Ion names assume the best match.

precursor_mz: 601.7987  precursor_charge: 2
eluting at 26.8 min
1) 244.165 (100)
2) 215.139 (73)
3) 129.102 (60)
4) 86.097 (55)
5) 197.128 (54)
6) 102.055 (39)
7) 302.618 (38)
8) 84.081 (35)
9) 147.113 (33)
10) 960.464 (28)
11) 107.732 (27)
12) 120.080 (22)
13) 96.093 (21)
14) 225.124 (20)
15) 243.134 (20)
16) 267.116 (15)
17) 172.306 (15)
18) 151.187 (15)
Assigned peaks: 147.113 y_1 +K | 244.165 y_2 +P | 960.464 y_9 | 243.134 b_2 +EL | 129.102 y_1-H2O | 225.124 b_2-H2O | 102.055 a_1 | 215.139 a_2 | 84.081 Imm-K-NH3 | 86.097 Imm-L/I
Rank 1: ELEDANSSLPK, 0.90
Modified residues: none; Formula: C50H83N13O21; Theoretical neutral mass: 1201.5826 Da; Share of listed intensity explained: 69%; Protein: Diphosphomevalonate decarboxylase (ASPBRDRAFT_126926, A0A1L9UI63); Protein positions: 96-106; Precursor neutral mass: 1201.583 Da; Order not shown by the fragments: E1-L2, E3-L9

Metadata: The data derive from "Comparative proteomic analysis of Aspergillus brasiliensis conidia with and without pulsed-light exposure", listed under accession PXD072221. The sample was obtained from Aspergillus brasiliensis CBS 101740. Conditions of this sample: strain: CBS 101740; material: conidia; treatment: pulsed light; dose: 1.24 J/cm2. Digestion of the proteins employed trypsin. Acquired on Q Exactive HF.